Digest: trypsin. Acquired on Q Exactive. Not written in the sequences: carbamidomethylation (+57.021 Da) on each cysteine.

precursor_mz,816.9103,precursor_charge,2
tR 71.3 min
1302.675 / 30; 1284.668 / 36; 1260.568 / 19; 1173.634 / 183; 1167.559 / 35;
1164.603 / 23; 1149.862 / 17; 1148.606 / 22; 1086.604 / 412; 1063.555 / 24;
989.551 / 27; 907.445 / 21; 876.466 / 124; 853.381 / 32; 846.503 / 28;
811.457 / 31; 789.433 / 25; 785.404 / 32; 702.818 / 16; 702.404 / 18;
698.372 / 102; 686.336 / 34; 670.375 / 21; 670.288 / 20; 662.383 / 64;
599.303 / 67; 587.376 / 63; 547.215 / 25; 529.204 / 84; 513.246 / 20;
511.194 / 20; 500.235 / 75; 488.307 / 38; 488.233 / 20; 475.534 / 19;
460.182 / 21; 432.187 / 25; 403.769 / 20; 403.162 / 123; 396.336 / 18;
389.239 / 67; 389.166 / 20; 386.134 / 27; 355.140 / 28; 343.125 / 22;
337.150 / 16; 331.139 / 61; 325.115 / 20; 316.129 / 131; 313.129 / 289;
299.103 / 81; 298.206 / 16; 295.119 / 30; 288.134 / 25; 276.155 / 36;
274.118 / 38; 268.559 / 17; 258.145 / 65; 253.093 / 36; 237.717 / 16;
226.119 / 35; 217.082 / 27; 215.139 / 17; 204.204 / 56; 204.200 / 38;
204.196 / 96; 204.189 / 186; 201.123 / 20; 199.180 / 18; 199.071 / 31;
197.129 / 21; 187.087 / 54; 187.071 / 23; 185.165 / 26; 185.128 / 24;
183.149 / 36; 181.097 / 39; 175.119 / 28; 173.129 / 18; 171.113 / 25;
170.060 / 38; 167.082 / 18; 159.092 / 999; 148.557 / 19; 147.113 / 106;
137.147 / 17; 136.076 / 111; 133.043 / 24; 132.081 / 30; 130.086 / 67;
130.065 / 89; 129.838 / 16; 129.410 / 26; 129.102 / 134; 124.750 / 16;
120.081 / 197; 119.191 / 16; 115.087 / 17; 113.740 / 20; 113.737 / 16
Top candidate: GSWESPISSDVVIEK, probability 99%
Monoisotopic mass: 1631.8043 Da; Error: +1.1 ppm; Bond coverage: 12 of 14; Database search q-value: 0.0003; Residues whose order the peaks leave open: G1-W3
Fragment ions:
129.102 y1-H2O
130.086 y1-NH3
147.113 y1
159.092 immonium W
173.129 internal IS-CO
199.071 internal ES-H2O
201.123 internal IS
217.082 internal ES
258.145 y2-H2O
274.118 internal SW
276.155 y2
288.134 internal WE-CO
313.129 b3-H2O
316.129 internal WE
331.139 b3
389.166 internal SSDV
389.239 y3
403.162 internal SWE
432.187 a4
460.182 b4
488.307 y4
500.235 internal PISSD
529.204 b5-H2O
547.215 b5
587.376 y5
599.303 internal PISSDV
702.404 y6
789.433 y7
876.466 y8
989.551 y9
1086.604 y10
1173.634 y11
1284.668 y12-H2O
1302.675 y12